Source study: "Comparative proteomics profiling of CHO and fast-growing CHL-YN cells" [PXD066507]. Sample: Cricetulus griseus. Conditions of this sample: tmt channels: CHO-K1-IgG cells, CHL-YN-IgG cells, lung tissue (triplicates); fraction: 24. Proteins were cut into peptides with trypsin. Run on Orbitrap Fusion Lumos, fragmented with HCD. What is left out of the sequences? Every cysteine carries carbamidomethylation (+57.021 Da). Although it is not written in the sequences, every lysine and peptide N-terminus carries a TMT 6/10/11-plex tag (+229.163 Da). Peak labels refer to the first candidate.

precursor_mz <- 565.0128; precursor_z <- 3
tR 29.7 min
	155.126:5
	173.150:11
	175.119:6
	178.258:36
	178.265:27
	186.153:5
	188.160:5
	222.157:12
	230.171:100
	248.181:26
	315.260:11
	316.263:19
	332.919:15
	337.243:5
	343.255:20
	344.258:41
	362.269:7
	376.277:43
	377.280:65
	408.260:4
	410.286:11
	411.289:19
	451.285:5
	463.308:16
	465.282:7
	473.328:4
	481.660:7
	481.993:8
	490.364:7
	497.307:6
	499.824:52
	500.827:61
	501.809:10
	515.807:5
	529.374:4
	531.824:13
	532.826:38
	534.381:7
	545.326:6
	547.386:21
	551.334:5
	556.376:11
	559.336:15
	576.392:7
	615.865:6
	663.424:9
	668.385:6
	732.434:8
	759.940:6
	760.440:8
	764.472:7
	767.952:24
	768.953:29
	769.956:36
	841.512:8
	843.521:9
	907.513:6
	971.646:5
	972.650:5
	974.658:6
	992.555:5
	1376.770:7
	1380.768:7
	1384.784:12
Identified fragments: 376.277 is y1+; 463.308 is y2+; 576.392 is y3+; 663.424 is y4+; 764.472 is y5+; 992.555 is y7+; 408.260 is b3++; 465.282 is b4++; 515.807 is b5++; 615.865 is b7++; 559.336 is prec-NH3+++; 230.171 is intact tag
Best candidate: NKNNTSLSK (90%)
Formula: C64[13C]12H132N17[15N]3O22 | Calculated mass: 1692.0139 Da | Precursor mass error: +1.6 ppm | Intensity explained: 22% | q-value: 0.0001 | Measured neutral mass: 1692.017 Da | Residues whose order the peaks leave open: N1-K2